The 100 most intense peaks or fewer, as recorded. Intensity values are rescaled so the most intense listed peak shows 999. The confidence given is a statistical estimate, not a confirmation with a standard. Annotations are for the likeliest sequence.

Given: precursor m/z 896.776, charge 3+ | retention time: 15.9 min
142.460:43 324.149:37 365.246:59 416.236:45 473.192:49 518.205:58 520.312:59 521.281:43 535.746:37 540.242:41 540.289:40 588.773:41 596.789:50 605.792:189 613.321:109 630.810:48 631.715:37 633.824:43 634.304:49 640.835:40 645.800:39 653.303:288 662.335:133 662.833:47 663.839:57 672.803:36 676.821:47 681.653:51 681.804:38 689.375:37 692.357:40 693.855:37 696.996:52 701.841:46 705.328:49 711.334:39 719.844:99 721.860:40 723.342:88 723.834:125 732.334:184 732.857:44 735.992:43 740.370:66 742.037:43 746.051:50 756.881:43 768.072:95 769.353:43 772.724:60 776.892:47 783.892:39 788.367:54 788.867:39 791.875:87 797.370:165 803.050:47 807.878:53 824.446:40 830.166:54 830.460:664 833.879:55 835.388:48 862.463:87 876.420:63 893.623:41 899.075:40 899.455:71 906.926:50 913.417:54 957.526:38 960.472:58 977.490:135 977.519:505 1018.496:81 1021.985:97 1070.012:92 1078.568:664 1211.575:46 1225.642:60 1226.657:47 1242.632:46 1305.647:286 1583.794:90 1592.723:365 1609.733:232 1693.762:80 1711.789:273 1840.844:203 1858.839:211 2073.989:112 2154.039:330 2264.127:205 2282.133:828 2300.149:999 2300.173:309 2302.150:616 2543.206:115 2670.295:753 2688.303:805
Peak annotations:
y_8: 830.460
y_9 +F: 977.519
y_10 +T: 1078.568
y_11 +F: 1225.642
y_11^2: 613.321
y_12^2 +T: 663.839
y_13^2 +G: 692.357
y_14^2 +E: 756.881
y_15 +A: 1583.794
b_10: 1018.496
b_12^2 +SA: 588.773
b_13^2 +E: 653.303
b_14^2 +G: 681.804
b_15^2 +T: 732.334
b_17 +FT: 1711.789
b_18 +F: 1858.839
y_15-NH3^2: 783.892
y_21-NH3: 2154.039
y_25-NH3: 2543.206
b_14-H2O^2: 672.803
b_15-H2O^2: 723.342
b_15-NH3^2: 723.834
b_16-H2O: 1592.723
b_16-NH3^2: 797.370
b_17-H2O: 1693.762
b_18-H2O: 1840.844
parent: 2688.303
Peptide call: KNAFGDGLSQSAEGTFTFPADVTTVK
Match confidence: 90%
Elemental formula: C119H182N30O41 | Explained intensity: 42% | Cleavages seen: 9 of 25 | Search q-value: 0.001 | Peptide ends: one end was not made by the enzyme

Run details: The sample was digested using trypsin. Spectra were recorded on timsTOF Pro using CID fragmentation.